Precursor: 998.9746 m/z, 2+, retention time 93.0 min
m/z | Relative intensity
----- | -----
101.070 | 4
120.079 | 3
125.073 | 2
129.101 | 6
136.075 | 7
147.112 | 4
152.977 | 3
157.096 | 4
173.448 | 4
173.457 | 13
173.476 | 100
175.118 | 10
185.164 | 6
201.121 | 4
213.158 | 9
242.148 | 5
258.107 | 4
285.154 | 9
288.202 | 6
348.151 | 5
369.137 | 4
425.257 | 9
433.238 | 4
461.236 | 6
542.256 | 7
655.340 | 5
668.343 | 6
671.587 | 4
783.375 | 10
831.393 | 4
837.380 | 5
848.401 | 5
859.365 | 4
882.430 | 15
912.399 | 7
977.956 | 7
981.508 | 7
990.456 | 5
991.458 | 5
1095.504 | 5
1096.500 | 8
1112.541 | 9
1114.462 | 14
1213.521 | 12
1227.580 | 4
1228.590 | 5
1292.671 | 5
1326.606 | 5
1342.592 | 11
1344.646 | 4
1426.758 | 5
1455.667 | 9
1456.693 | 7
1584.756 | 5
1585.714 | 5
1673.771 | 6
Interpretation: (carb)-LQQELDDMVVDQDHLR
Match probability: 0.85
Runners-up: something else, 0.15
Modifications: carbamylation on the N-terminus
Calculated mass: 1995.9320 Da
Order not fixed by the main ion series: Q12-D13
Peaks accounted for: 101.070 Imm-Q | 129.101 a(1) | 157.096 b(1) | 175.118 y(1) | 285.154 b(2) | 288.202 y(2) | 425.257 y(3) | 542.256 b(4) | 655.340 b(5) | 668.343 y(5) | 783.375 y(6) | 848.401 y(14)-NH3++ | 882.430 y(7) | 912.399 y(15)-NH3++ | 981.508 y(8) | 990.456 parent-NH3++ | 1095.504 y(9)-NH3 | 1112.541 y(9) | 1227.580 y(10) | 1228.590 y(10) 13C | 1342.592 y(11) | 1455.667 y(12) | 1584.756 y(13)

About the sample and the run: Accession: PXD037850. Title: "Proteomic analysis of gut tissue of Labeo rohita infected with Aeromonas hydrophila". Sample origin: Labeo rohita. The sample: material: intestine tissue; treatment: vehicle (PBS injection); time: 48 hours post infection. Digestion was done with trypsin. Data were collected with HCD fragmentation on Orbitrap Fusion.